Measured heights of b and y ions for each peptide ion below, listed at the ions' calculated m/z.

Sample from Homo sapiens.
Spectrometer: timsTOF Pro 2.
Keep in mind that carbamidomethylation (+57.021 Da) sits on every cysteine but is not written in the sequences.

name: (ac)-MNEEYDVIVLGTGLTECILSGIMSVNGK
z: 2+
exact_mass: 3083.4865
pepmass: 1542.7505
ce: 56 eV
m_z: [417.25, 546.19, 635.32, 824.28, 1005.54, 1036.43, 1135.50, 1278.65, 1678.85]
y: [66, 54, 29, 98, 100, 63, 63, 73, 24]
assignment: ["y4", "b4", "y6", "b6", "y10", "b8", "b9", "y12", "y16"]

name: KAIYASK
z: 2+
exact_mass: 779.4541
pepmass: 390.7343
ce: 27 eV
m_z: [200.14, 305.18, 468.25, 581.33, 634.36, 652.37]
y: [100, 23, 57, 72, 25, 35]
assignment: ["b2", "y3", "y4", "y5", "b6", "y6"]

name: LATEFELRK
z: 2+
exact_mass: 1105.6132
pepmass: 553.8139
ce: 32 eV
m_z: [416.30, 545.34, 692.41, 821.45, 922.50, 960.51, 993.54]
y: [11, 100, 68, 45, 40, 46, 97]
assignment: ["y3", "y4", "y5", "y6", "y7", "b8", "y8"]

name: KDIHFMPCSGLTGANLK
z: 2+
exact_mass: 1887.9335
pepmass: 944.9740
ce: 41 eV
m_z: [357.21, 374.24, 494.27, 502.30, 641.34, 716.43, 772.38, 773.45, 1117.57, 1248.61, 1286.60, 1395.68, 1532.73]
y: [25, 44, 12, 12, 11, 100, 29, 12, 52, 36, 29, 62, 36]
assignment: ["b3", "y3", "b4", "y5", "b5", "y7", "b6", "y8", "y11", "y12", "b11", "y13", "y14"]